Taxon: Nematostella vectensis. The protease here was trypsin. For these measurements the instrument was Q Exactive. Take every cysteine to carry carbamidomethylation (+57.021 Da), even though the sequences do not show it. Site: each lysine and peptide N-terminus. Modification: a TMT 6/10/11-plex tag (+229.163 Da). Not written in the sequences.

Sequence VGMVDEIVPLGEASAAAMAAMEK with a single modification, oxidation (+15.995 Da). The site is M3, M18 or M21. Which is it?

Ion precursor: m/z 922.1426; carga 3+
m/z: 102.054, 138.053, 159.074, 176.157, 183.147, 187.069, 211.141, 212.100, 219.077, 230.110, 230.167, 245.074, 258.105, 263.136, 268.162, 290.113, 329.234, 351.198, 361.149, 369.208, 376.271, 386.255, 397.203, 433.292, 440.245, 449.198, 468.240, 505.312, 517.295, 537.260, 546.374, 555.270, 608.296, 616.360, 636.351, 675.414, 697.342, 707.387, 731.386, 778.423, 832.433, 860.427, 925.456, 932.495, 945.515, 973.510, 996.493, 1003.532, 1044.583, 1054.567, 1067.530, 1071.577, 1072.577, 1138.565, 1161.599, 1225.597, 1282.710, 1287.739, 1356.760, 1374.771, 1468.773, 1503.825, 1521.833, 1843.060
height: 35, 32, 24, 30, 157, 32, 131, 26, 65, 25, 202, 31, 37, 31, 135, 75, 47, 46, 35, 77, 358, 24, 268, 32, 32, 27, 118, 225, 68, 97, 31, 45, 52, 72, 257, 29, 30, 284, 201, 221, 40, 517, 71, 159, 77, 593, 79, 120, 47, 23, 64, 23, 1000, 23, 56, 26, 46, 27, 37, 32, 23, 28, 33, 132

The location is M18: VGMVDEIVPLGEASAAAM(+15.99)AAMEK. Supporting ion data: y3 at 636.351, y4 at 707.387 and y5 at 778.423. Fit: M18, not M21. Agreement with b6 at 860.427, b7 at 973.510 and b8 at 1072.577 is found for M18 but not for M3.

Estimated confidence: confident, 99%
Peak labels: b8 (1072.577) | b7 (973.510) | b6 (860.427) | y1 (376.271) | y4 (707.387) | int(PLGE) (397.203) | y3 (636.351) | y2 (505.312) | y5 (778.423) | whole tag (230.167) | b5 (731.386) | y7-CH4SO (932.495) | int(PL-CO) (183.147) | int(PLG) (268.162) | int(PL) (211.141) | y8-CH4SO (1003.532) | int(PLGEA) (468.240) | y7 (996.493) | a7 (945.515) | int(AAM(+15.99)) (290.113) | b4 (616.360) | y6 (925.456) | b3 (517.295) | int(AM(+15.99)) (219.077) | y8 (1067.530) | y10-CH4SO (1161.599) | b1 (329.234) | a8 (1044.583) | b10 (1282.710) | int(PLGEAS) (555.270) | a6 (832.433) | int(GEA) (258.105) | Imm-E (102.054) | int(AAAM(+15.99)) (361.149) | int(GE) (187.069) | int(DE) (245.074) | int(ASA-H2O) (212.100) | y10 (1225.597) | int(ASA) (230.110) | int(AS) (159.074) | b2 (386.255) | y9 (1138.565) | b12 (1468.773) | b8-H2O (1054.567)